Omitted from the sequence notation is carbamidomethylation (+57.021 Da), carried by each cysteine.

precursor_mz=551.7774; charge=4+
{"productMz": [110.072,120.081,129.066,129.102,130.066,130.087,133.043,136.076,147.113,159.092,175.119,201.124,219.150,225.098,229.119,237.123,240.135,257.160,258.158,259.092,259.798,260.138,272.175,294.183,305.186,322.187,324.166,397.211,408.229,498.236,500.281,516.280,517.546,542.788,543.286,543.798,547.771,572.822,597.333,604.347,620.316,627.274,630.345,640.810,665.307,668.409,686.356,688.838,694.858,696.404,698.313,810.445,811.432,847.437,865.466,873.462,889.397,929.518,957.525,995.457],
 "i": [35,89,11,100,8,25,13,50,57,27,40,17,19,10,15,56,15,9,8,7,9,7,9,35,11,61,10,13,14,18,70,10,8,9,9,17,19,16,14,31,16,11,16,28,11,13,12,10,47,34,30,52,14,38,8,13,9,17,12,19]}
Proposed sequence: SHVSSEAIIWVSN(deam)KSEHHR
Match probability: 95%
Monoisotopic mass: 2203.0770 Da
Precursor error: +1.6 ppm
Cleavages seen: 11 of 18
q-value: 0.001
From protein: Thyrotropin-releasing hormone-degrading ectoenzyme (TRHDE, Q9UKU6)
Order taken from the database: S1-H2, S12-N13, S15-H18
Identified fragments:
175.119: y1 +R
665.307: y5
397.211: y6++ +K
995.457: y8 +SN(deam)
547.771: y9++ +V
640.810: y10++ +W
225.098: b2 +SH
324.166: b3 +V
498.236: b5 +SS
627.274: b6 +E
698.313: b7 +A
688.838: y11-NH3++
110.072: imm(H)
159.092: imm(W)

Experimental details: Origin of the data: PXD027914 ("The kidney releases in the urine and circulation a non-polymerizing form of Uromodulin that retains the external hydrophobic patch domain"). The analysed material came from Homo sapiens. Sample conditions: material: urine; method: Orbitrap Exploris 480, FAIMS 3 compensation voltages, 180 min gradient. The protease used was trypsin. The fragmentation method was HCD.